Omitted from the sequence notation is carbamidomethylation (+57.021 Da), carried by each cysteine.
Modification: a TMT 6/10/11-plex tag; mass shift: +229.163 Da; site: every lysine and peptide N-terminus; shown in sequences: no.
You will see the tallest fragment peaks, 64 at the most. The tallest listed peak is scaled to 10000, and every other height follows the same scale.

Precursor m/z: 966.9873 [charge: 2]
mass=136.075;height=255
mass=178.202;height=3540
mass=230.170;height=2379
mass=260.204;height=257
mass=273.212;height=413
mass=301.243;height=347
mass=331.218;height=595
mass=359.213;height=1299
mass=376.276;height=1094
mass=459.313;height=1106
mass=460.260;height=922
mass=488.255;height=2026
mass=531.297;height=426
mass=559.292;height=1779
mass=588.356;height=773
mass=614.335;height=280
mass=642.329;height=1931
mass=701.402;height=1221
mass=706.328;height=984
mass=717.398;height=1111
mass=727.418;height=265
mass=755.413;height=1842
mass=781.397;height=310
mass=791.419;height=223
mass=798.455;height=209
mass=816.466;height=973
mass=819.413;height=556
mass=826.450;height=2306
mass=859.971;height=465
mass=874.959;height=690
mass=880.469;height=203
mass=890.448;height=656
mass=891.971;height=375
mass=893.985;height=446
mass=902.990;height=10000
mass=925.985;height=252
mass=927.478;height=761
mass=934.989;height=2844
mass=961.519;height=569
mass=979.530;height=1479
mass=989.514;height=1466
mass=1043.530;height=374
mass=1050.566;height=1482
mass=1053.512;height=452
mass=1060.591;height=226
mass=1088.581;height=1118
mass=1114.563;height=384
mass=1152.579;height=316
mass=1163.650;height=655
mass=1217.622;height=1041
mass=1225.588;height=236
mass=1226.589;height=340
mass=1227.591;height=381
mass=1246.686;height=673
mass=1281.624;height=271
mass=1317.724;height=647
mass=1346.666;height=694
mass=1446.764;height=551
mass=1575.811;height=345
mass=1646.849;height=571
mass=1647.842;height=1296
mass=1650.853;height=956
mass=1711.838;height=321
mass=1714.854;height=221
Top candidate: EEAM(ox)IAYVEEM(ox)K (prob. 0.99)
Calculated monoisotopic mass: 1931.9626 Da; Mass error: -1.3 ppm; Bond coverage: 10 of 11; Protein: Acyl-CoA-binding domain-containing protein 5 (Acbd5, Q5XG73); Species: Mus musculus
Peak assignments: 136.075 immonium Y, 230.170 tag ion, 331.218 a1, 359.213 b1, 376.276 y1, 459.313 y2-CH4SO, 460.260 a2, 488.255 b2, 531.297 a3, 559.292 b3, 588.356 y3-CH4SO, 642.329 b4-CH4SO, 706.328 b4, 717.398 y4-CH4SO, 755.413 b5-CH4SO, 781.397 y4, 791.419 a5, 816.466 y5-CH4SO, 819.413 b5, 826.450 b6-CH4SO, 880.469 y5, 890.448 b6, 934.989 p-CH4SO^2+, 979.530 y6-CH4SO, 989.514 b7-CH4SO, 1043.530 y6, 1050.566 y7-CH4SO, 1053.512 b7, 1088.581 b8-CH4SO, 1114.563 y7, 1152.579 b8, 1163.650 y8-CH4SO, 1217.622 b9-CH4SO, 1281.624 b9, 1346.666 b10-CH4SO

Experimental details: This sample is of Mus musculus origin. Conditions of this sample: run type: fraction series; material: liver; genotype: Hlcs floxed; time: 24 h fasted; tmt mix: eGFP-injected control and iCre-injected Hlcs liver knockout; fraction: 11. The digestion used trypsin. Fragmentation: HCD; instrument: Orbitrap Fusion Lumos.